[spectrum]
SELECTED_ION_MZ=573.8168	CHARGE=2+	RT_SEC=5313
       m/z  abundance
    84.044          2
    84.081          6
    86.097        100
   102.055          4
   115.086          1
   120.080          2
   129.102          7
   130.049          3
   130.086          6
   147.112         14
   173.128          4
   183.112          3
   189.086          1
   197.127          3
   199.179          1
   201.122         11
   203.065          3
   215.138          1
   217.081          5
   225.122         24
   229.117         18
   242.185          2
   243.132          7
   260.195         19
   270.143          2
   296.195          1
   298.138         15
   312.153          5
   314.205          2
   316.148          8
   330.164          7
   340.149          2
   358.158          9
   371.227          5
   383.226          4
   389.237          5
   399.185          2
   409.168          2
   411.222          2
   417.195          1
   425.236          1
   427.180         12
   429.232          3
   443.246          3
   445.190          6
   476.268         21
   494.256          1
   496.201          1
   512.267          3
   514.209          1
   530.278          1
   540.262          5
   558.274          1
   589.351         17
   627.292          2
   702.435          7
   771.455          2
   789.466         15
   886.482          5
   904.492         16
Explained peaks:
mz,ion
147.112,y1+
260.195,y2+
389.237,y3+
476.268,y4+
589.351,y5+
702.435,y6+
789.466,y7+
904.492,y8+
130.049,b1+
243.132,b2+
358.158,b3+
445.190,b4+
558.274,b5+
129.102,y1-H2O+
130.086,y1-NH3+
242.185,y2-H2O+
371.227,y3-H2O+
771.455,y7-H2O+
886.482,y8-H2O+
225.122,b2-H2O+
340.149,b3-H2O+
427.180,b4-H2O+
540.262,b5-H2O+
102.055,a1+
215.138,a2+
330.164,a3+
417.195,a4+
530.278,a5+
173.128,internal-SL-CO
183.112,internal-SL-H2O
189.086,internal-SE-CO
201.122,internal-SL
203.065,internal-DS
217.081,internal-SE
229.117,internal-LD
296.195,internal-SLL-H2O
298.138,internal-LDS-H2O
314.205,internal-SLL
316.148,internal-LDS
429.232,internal-LDSL
443.246,internal-LLSE
84.044,immonium E-H2O
84.081,immonium K-NH3
86.097,immonium L/I
Candidate: [Acetyl]-SLDSLLSELK [0.99]
Modified residues: acetylation on the N-terminus
Theoretical neutral mass: 1145.6180 Da
Error: +0.9 ppm
Share of listed intensity explained: 92%
From protein: Regulatory proteasome non-atpase subunit 12 (RPN12, B7FZY2)
Residues: 2-11
Species: Phaeodactylum tricornutum

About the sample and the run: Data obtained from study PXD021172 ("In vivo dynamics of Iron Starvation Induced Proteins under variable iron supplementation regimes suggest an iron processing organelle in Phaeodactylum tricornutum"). Derived from Phaeodactylum tricornutum. The proteins were cleaved with trypsin. MS instrument: Q Exactive Plus.